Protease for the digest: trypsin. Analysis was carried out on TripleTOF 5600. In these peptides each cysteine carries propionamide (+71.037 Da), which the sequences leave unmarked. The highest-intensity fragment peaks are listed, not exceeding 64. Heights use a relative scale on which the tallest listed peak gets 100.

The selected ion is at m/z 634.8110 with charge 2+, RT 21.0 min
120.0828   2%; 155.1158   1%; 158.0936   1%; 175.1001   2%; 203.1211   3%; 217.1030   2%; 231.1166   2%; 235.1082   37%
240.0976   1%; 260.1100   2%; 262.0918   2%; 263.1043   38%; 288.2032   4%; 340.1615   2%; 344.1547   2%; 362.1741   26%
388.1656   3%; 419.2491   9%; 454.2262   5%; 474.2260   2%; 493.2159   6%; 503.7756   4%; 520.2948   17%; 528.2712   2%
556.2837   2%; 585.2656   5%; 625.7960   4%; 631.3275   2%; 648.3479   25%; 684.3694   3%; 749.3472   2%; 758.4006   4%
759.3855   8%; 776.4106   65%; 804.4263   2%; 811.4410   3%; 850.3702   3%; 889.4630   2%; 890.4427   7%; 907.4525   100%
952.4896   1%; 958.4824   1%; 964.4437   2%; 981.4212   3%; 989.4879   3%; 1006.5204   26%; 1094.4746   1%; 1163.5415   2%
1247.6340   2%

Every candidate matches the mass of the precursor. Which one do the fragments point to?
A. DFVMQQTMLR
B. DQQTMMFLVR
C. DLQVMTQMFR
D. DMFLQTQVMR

Option A. Match counts for b and y ions: 13 for A, 0 for B, 0 for C and 0 for D.

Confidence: 99%
Peaks accounted for: {"288.2032": "y2", "419.2491": "y3", "520.2948": "y4", "648.3479": "y5", "776.4106": "y6", "907.4525": "y7", "454.2262": "y7²⁺", "1006.5204": "y8", "263.1043": "b2", "362.1741": "b3", "493.2159": "b4", "850.3702": "b7", "981.4212": "b8", "158.0936": "y1-NH3", "631.3275": "y5-NH3", "758.4006": "y6-H2O", "759.3855": "y6-NH3", "989.4879": "y8-NH3", "344.1547": "b3-H2O", "235.1082": "a2", "625.7960": "precursor-H2O²⁺", "203.1211": "internal VM-CO", "231.1166": "internal VM", "388.1656": "internal MQQ", "120.0828": "F immonium"}